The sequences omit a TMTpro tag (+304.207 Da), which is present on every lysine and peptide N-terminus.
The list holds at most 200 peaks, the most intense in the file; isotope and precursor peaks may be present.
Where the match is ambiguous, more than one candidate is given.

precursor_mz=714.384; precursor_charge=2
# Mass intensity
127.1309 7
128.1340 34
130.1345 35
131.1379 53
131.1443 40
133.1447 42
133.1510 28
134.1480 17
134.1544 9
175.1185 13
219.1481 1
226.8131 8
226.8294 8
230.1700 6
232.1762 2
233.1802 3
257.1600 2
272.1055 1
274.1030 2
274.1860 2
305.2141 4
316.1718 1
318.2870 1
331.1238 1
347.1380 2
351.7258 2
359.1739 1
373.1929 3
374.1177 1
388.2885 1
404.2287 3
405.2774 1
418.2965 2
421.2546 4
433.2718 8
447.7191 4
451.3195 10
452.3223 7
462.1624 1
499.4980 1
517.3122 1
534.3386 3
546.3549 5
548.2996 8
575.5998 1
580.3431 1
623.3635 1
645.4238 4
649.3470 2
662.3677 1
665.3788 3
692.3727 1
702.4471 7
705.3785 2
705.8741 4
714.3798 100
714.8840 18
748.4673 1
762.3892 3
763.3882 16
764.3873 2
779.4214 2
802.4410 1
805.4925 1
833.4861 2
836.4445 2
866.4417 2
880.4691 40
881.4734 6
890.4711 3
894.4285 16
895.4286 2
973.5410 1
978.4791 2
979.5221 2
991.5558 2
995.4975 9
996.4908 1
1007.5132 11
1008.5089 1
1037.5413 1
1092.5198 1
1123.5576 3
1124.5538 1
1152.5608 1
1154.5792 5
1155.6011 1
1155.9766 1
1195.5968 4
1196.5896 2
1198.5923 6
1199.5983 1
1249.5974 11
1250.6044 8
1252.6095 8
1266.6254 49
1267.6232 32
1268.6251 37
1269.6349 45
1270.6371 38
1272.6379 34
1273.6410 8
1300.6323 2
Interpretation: QDTNMLFVR
P(correct): 99%
PTMs: only the fixed ones; Formula: C56[13C]7H103N15[15N]2O18S; Calculated mass: 1426.7563 Da; Backbone bonds with an ion: 8 of 8; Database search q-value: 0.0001; Residues whose order the peaks leave open: none
Fragment assignments:
714.3798: prec++
131.1379: reporter
133.1447: reporter
880.4691: y7
131.1443: reporter
130.1345: reporter
128.1340: reporter
133.1510: reporter
714.8840: prec++ M+1
134.1480: reporter
763.3882: b4
894.4285: b5
175.1185: y1
1007.5132: b6
134.1544: reporter
995.4975: y8
548.2996: b2
433.2718: b1
127.1309: reporter
881.4734: y7 M+1
1154.5792: b7
305.2141: tag ion
705.8741: prec-NH3++
421.2546: y3
534.3386: y4
665.3788: y5
762.3892: y6-NH3
404.2287: y3-NH3
257.1600: y2-NH3
274.1860: y2
779.4214: y6
705.3785: prec-H2O++
764.3873: b4 M+1
895.4286: b5 M+1
649.3470: b3
979.5221: a6
347.1380: internal TNM
405.2774: a1
462.1624: internal DTNM
1008.5089: b6 M+1
359.1739: internal NML
517.3122: y4-NH3
331.1238: internal DTN

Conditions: Enzymatic digestion was performed using trypsin. Spectrometer: Orbitrap Fusion Lumos.